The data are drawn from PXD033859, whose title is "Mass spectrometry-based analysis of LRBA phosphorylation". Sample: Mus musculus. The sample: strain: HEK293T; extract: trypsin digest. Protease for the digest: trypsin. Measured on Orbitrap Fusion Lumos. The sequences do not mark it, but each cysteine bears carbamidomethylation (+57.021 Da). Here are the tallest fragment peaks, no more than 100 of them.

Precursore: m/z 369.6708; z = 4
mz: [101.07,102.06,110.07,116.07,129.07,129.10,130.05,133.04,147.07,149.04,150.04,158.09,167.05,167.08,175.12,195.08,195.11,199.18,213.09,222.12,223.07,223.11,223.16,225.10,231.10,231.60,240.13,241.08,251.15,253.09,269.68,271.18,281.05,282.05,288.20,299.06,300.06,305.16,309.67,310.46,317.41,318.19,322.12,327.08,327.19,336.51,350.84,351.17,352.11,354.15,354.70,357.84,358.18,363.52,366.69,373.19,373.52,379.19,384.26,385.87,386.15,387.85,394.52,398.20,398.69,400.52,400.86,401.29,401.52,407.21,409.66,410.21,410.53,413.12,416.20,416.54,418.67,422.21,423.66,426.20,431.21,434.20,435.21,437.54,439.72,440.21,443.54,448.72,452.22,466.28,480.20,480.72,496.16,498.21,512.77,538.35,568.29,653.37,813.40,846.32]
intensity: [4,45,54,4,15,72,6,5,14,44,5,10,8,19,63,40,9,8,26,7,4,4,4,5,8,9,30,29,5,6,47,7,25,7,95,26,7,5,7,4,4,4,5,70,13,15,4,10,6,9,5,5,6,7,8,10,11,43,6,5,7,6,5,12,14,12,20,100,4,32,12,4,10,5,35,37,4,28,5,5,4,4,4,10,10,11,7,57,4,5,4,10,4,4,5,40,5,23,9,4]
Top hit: EEEKM(ox)CDHLIR (high, 99%)
Mods: oxidation on M5; Molecular formula: C59H98N18O22S2; Calculated monoisotopic mass: 1474.6544 Da; Error: -0.2 ppm; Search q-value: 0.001; Species: Mus musculus; Order not shown by the fragments: none
What each peak is: 102.06 = a1+ | 110.07 = Imm-H | 133.04 = Imm-C(cam) | 158.09 = y1-NH3+ | 175.12 = y1+ | 231.10 = a2+ | 241.08 = b2-H2O+ | 269.68 = y4++ | 271.18 = y2-NH3+ | 288.20 = y2+ | 318.19 = y5-H2O++ | 327.19 = y5++ | 363.52 = y8+++ | 384.26 = y3-NH3+ | 398.20 = y6-H2O++ | 398.69 = y6-NH3++ | 401.29 = y3+ | 407.21 = y6++ | 413.12 = internal CDH | 448.72 = y7-CH4SO++ | 480.72 = y7++ | 538.35 = y4+ | 653.37 = y5+ | 813.40 = y6+